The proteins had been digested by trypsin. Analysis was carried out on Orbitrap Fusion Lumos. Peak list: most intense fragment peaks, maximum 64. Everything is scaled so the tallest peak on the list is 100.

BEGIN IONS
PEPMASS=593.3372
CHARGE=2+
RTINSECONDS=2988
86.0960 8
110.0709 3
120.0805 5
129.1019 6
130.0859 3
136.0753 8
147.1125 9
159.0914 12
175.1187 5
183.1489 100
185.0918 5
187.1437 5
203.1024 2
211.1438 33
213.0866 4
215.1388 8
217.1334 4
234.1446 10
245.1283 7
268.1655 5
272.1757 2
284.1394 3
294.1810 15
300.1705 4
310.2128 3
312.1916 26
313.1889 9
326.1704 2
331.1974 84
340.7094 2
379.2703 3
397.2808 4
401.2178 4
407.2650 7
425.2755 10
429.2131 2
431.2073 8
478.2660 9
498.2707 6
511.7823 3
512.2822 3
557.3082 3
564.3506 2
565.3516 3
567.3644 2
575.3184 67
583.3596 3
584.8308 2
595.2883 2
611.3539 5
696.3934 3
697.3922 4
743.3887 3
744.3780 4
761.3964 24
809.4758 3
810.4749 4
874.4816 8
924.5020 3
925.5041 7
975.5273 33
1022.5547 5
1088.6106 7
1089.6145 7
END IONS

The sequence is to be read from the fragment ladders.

Given a precursor m/z of 593.3372 and a charge of 2+, the neutral mass equals 1184.660 Da.

y ions read from the C-terminal end; the starting point is water plus a proton (19.018):
y1 147.1125: +128.0947 = K
y2 234.1446: +87.0321 = S
y3 331.1974: +97.0528 = P
y4 478.2660: +147.0686 = F
y5 575.3184: +97.0524 = P
y6 761.3964: +186.0780 = W
y7 874.4816: +113.0852 = L/I
y8 975.5273: +101.0457 = T
y9 1088.6106: +113.0833 = L/I
Step from the final y ion to the whole peptide (MH+): 97.06 = P

b ions read from the N-terminal end; the starting point is a proton (1.007):
b2 211.1438: +210.1365 = a gap that could be L/I + P
b3 312.1916: +101.0478 = T
b4 425.2755: +113.0839 = L/I
b5 611.3539: +186.0784 = W

It matches PITLWPFPSK, which is 1184.659 Da by calculation. The steps do not tell L from I, so the letters chosen there are not shown by the ladders.

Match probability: 0.99
Assigned peaks:
| m/z | ion |
|---|---|
| 147.1125 | y1+ |
| 234.1446 | y2+ |
| 331.1974 | y3+ |
| 478.2660 | y4+ |
| 575.3184 | y5+ |
| 761.3964 | y6+ |
| 874.4816 | y7+ |
| 975.5273 | y8+ |
| 1088.6106 | y9+ |
| 211.1438 | b2+ |
| 312.1916 | b3+ |
| 425.2755 | b4+ |
| 611.3539 | b5+ |
| 129.1019 | y1-H2O+ |
| 130.0859 | y1-NH3+ |
| 313.1889 | y3-H2O+ |
| 557.3082 | y5-H2O+ |
| 743.3887 | y6-H2O+ |
| 744.3780 | y6-NH3+ |
| 294.1810 | b3-H2O+ |
| 407.2650 | b4-H2O+ |
| 183.1489 | a2+ |
| 397.2808 | a4+ |
| 583.3596 | a5+ |
| 185.0918 | internal PS |
| 187.1437 | internal IT-CO |
| 215.1388 | internal IT |
| 217.1334 | internal PF-CO |
| 245.1283 | internal PF |
| 272.1757 | internal LW-CO |
| 284.1394 | internal WP |
| 300.1705 | internal LW |
| 401.2178 | internal TLW |
| 429.2131 | internal PFPS |
| 431.2073 | internal WPF |
| 498.2707 | internal TLWP |
| 86.0960 | immonium L/I |
| 120.0805 | immonium F |
| 159.0914 | immonium W |
| 1089.6145 | y9+ iso1 |